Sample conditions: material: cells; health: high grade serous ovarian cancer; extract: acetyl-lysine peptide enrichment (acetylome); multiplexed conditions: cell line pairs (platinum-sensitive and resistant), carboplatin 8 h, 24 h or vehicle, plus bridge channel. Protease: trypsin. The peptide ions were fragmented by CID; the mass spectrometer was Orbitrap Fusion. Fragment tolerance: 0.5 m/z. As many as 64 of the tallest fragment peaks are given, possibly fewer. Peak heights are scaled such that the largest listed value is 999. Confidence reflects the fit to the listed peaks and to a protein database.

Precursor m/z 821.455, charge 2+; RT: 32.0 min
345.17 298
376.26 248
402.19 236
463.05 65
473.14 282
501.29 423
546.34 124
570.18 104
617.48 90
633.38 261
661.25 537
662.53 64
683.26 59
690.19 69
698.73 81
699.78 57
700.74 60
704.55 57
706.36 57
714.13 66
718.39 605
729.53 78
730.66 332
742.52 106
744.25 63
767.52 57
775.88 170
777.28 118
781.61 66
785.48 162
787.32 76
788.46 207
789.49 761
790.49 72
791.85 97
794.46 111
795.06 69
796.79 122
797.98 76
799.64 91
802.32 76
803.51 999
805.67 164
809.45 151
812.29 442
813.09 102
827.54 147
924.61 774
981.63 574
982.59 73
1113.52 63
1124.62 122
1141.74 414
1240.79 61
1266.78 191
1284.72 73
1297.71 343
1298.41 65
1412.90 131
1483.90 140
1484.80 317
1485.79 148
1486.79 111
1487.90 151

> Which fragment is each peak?
y1 = 376.26, y2 = 546.34, y3 = 633.38, y4 = 730.66, y5 = 827.54, y6 = 924.61, y6^2 = 463.05, y7 = 981.63, y8 = 1141.74, y9 = 1240.79, y10 = 1297.71, b1 = 345.17, b2 = 402.19, b3 = 501.29, b4 = 661.25, b5 = 718.39, b10 = 1266.78, y5-H2O = 809.45, y8-NH3 = 1124.62, a6 = 787.32, precursor-H2O^2 = 812.29, y7 13C = 982.59

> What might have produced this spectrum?
[TMT6plex]-DGVC[Carbamidomethyl]GPPPSK[Acetyl]K[TMT6plex] (high, 99%)

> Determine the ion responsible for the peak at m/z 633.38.
The ion y3 accounts for m/z 633.38: the last 3 residues (SKK), charge 1+.

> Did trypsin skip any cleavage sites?
None present.